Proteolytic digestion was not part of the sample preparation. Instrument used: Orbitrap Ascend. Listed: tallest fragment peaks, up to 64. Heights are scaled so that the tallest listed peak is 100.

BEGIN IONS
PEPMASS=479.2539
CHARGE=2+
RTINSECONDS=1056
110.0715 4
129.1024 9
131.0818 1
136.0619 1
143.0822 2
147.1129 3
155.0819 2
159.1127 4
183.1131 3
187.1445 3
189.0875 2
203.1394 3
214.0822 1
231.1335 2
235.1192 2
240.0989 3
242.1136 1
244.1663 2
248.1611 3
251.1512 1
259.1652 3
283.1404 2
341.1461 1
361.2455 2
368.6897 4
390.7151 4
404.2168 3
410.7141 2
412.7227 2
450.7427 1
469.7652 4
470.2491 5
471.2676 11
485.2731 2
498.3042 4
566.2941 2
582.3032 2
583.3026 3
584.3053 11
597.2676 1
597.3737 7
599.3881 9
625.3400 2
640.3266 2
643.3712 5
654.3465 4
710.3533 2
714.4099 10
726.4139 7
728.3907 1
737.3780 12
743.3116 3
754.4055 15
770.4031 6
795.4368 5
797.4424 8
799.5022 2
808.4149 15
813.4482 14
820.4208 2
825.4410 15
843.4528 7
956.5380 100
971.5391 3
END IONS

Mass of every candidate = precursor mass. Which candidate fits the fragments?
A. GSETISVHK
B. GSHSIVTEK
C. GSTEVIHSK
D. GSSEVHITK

D fits best. b and y ions matched in the spectrum: 3 for A, 3 for B, 3 for C and 10 for D.

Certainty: 99%
Peak assignments: 813.4482 -> y7; 129.1024 -> y1-H2O; 726.4139 -> y6; 597.3737 -> y5; 470.2491 -> parent-H2O++; 795.4368 -> y7-H2O; 498.3042 -> y4; 110.0715 -> imm. H; 248.1611 -> y2; 147.1129 -> y1; 710.3533 -> b7; 231.1335 -> y2-NH3; 361.2455 -> y3; 597.2676 -> b6; 450.7427 -> y8++; 214.0822 -> b3-H2O